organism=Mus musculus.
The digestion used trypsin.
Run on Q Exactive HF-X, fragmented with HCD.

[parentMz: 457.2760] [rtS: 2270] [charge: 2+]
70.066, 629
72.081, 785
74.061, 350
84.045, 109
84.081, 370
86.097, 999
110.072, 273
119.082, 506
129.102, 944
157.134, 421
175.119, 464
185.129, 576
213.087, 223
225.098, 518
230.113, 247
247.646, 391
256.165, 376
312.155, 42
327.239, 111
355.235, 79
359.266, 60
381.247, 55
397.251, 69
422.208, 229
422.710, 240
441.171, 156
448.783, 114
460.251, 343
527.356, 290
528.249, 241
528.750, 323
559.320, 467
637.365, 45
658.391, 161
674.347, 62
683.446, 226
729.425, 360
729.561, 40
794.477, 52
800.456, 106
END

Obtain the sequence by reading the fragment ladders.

Charge 2+ and m/z 457.2760 put the neutral mass of the precursor at 912.537 Da.

y ions read from the C-terminal end; the starting point is water plus a proton (19.018):
y1 175.119: +156.101 = R
y? 460.251: +285.132 = a gap that may be E + R, or V + W (this step gives no order)
y? 559.320: +99.069 = V
y? 658.391: +99.071 = V
y? 729.425: +71.034 = A
y? 800.456: +71.031 = A
End of the y ladder to MH+: 113.09 = L/I

b ladder as read from the N-terminus, with a proton (1.007) as the base:
b2 185.129: +184.122 = a gap that may be A + L/I (this step gives no order)
b3 256.165: +71.036 = A
b4 355.235: +99.070 = V

Partial sequence: LAAVV<285.132>R. Each L may be isoleucine.

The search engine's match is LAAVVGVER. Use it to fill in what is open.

285.132 = GVE (calculated 285.132)
Total: 912.539 Da calculated, 912.537 Da from the precursor.

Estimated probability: 0.99
Peak identities:
- imm V, 72.081
- imm E-H2O, 84.045
- imm L/I, 86.097
- a2, 157.134
- y1, 175.119
- b2, 185.129
- b3, 256.165
- a4, 327.239
- b4, 355.235
- y4, 460.251
- y5, 559.320
- y6, 658.391
- y7, 729.425
- y8, 800.456